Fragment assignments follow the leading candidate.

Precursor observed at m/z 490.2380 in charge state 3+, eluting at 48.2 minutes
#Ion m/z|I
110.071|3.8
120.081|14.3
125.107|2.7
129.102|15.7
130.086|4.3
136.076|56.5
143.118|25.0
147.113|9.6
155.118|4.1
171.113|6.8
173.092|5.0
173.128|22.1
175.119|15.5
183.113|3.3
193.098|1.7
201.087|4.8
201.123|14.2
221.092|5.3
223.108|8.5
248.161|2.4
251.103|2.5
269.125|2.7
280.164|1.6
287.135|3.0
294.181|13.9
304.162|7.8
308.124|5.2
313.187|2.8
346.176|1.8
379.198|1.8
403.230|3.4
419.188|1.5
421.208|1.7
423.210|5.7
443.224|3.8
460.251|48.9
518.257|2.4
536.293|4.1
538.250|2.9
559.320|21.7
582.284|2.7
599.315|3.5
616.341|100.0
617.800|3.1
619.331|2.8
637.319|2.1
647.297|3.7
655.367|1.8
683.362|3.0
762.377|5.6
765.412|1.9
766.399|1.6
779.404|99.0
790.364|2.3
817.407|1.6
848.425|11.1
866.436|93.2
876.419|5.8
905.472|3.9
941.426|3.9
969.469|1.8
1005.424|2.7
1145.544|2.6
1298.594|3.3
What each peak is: [(120.081, "Imm-F"), (129.102, "y1-H2O"), (130.086, "y1-NH3"), (143.118, "a2"), (147.113, "y1"), (171.113, "b2"), (294.181, "y2"), (538.250, "y4"), (637.319, "y5"), (765.412, "y6"), (905.472, "y8-CH4SO"), (969.469, "y8"), (1298.594, "y11")]
Interpretation: GLAEEGM[Oxidation]KVEDFK
Confidence in the match: 0.90
Modifications: oxidation on M7; Intensity explained: 14%; Backbone bonds with an ion: 7 of 12; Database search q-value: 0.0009; Order taken from the database: G1-L2, A3-E5, G6-M7, E10-D11

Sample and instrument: Protein cleavage by trypsin. The instrument was Orbitrap Exploris 480.